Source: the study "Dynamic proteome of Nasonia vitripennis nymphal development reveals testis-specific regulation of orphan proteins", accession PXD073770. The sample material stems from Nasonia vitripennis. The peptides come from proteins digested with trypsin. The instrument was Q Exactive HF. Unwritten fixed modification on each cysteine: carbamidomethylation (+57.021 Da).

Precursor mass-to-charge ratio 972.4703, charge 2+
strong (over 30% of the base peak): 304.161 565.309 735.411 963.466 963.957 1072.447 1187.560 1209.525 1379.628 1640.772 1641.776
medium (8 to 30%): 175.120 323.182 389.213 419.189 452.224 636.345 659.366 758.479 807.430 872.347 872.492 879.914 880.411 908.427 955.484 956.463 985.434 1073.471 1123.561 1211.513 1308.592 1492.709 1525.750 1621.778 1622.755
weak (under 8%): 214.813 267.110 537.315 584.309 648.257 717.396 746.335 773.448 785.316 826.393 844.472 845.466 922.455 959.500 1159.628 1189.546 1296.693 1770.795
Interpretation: KGHEIAVHSISHNDDER, 99%
Theoretical neutral mass: 1942.9246 Da | Error: +0.8 ppm | Matched intensity: 69% | Backbone bonds with an ion: 14 of 16 | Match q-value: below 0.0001 | Protein: Chitin-binding type-2 domain-containing protein (100120933, A0A7M7QHH9) | Residues: 256-272 | Organism: Nasonia vitripennis | Neutral mass: 1942.926 Da | Residues whose order the peaks leave open: H8-S9, N13-D14
Explained peaks: 175.120 is y1; 267.110 is internal-HE; 304.161 is y2; 323.182 is b3; 419.189 is y3; 452.224 is b4; 537.315 is a5; 565.309 is b5; 636.345 is b6; 648.257 is y5; 717.396 is b7-H2O; 735.411 is b7; 785.316 is y6; 872.347 is y7; 879.914 is y15++; 908.427 is y16++; 959.500 is b9; 963.466 is prec-H2O++; 963.957 is prec-NH3++; 985.434 is y8; 1159.628 is b11; 1209.525 is y10; 1296.693 is b12; 1308.592 is y11; 1379.628 is y12; 1492.709 is y13; 1525.750 is b14; 1622.755 is b15-H2O; 1640.772 is b15; 1641.776 is b15 13C